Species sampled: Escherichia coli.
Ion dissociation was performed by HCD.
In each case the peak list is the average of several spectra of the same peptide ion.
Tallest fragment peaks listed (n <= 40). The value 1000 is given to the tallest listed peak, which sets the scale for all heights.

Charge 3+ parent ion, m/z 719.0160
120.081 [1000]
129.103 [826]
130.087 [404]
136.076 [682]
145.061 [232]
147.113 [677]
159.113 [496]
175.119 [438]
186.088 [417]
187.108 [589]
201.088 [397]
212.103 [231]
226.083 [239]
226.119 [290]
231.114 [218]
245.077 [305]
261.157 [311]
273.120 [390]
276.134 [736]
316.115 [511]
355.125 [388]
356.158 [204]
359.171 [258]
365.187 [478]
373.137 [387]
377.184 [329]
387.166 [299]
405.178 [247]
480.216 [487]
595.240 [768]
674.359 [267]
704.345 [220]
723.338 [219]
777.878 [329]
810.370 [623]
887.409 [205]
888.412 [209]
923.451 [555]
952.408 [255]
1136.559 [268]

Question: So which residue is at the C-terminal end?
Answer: K, lysine.

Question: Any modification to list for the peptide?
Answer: Yep: deamidation on N8 and deamidation on N16.

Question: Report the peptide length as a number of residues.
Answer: Residue count: 20.

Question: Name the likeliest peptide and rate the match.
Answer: {"VSGQTQFN[Deamidated]GVNVLSKN[Deamidated]DSMK": "98%"}

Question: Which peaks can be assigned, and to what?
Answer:
imm(F)	120.081
y1-H2O+	129.103
y1-NH3+	130.087
SG internal	145.061
y1+	147.113
a2+	159.113
GQ internal	186.088
b2+	187.108
b3-H2O+	226.119
SGQ internal	273.120
QF internal	276.134
TQF-H2O internal	359.171
y3+	365.187
TQF internal	377.184
y4+	480.216
y5+	595.240
y13++	704.345
y6+	723.338
y14++	777.878
y7+	810.370
y8+	923.451
y10+	1136.559

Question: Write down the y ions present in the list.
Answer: y1, y3, y4, y5, y6, y7, y8, y10, y13 and y14.